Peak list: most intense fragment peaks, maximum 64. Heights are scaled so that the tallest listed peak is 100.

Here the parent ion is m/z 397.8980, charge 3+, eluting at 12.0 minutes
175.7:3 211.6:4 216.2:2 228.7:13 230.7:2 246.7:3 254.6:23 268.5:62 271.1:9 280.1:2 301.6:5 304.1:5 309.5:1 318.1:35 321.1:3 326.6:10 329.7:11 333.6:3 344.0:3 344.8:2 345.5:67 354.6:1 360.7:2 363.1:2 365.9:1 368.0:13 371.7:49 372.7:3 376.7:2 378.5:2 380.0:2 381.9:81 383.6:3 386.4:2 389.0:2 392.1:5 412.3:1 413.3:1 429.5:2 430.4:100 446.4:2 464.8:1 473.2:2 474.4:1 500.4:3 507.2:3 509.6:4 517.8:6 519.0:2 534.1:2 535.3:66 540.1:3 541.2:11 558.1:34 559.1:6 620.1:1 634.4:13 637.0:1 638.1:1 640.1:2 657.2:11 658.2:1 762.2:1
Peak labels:
y5	558.1
y6 +V	657.2
y6^2	329.7
y8^2 +PH	446.4
b3 +[+229.1629]-APH	535.3
b3^2	268.5
b4 +V	634.4
b4^2	318.1
b5^2 +Q	381.9
b8^2 +PSA	509.6
y5-NH3	541.2
a3	507.2
y5-H2O^2 or y5-NH3^2	271.1
b6^2 or y4	430.4
y5 M+1	559.1
y6 M+1	658.2
Top candidate: [+229.1629]-APHVQPSAR 99%
PTMs: a TMT 6/10/11-plex tag on the N-terminus
Chemical formula: C49[13C]4H87N16[15N]O14
Monoisotopic mass: 1190.6723 Da
Organism: Mus musculus
Precursor neutral mass: 1190.672 Da
Order taken from the database: P2-H3, P6-A8

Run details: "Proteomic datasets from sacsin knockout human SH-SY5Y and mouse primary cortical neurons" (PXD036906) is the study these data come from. Sample species: Mus musculus. Proteolysis was carried out with trypsin. MS/MS fragmentation: CID. Fragment masses are of low resolution, good to about 0.5 m/z.